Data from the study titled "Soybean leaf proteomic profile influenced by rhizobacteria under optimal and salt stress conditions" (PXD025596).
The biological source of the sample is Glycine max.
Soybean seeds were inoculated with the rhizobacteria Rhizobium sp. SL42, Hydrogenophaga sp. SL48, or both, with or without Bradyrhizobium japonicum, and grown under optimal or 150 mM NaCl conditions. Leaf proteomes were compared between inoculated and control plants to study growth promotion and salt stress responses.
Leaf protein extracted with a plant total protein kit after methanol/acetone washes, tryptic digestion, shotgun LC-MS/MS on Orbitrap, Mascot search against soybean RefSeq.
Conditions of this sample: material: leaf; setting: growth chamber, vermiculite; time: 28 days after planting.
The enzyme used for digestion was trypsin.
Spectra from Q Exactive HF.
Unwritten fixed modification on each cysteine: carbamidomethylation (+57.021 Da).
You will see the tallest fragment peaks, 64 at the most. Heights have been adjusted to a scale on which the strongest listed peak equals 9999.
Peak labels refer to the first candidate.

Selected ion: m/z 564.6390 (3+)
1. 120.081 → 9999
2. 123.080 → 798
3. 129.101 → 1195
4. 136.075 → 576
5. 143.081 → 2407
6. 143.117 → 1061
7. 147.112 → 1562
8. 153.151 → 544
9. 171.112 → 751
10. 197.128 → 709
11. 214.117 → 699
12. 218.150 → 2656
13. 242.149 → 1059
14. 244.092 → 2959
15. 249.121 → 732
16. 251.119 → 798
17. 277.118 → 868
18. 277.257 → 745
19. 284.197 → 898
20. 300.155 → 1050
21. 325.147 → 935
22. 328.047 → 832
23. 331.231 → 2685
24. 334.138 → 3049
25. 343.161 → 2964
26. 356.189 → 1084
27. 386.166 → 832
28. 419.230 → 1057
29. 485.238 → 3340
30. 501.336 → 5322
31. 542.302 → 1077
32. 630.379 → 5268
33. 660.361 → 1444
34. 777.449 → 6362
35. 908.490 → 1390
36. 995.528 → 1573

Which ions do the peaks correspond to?
120.081 (imm. F), 777.449 (y7), 501.336 (y5), 630.379 (y6), 485.238 (b5), 334.138 (internal FEG), 343.161 (internal VNE), 244.092 (internal NE), 331.231 (y3), 218.150 (y2), 143.081 (b2), 995.528 (y9), 147.112 (y1), 908.490 (y8), 129.101 (y1-H2O), 356.189 (b4), 143.117 (internal AV-CO), 242.149 (b3), 300.155 (internal EGL), 325.147 (internal VNE-H2O), 284.197 (internal GLL), 277.118 (internal FE), 171.112 (internal AV), 249.121 (internal FE-CO), 214.117 (internal VN)

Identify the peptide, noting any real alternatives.
1) AAVNEVLSMFEGLLAK (secure, 99%)

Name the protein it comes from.
Uncharacterized protein (GLYMA_20G171000, A0A0R0ENU4), residues 109 to 124.

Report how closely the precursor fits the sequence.
Referenced to the computed m/z of 564.6394, the error is -0.7 ppm.

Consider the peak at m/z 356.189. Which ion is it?
The m/z 356.189 peak is b4, meaning the first 4 residues (AAVN), charge 1+.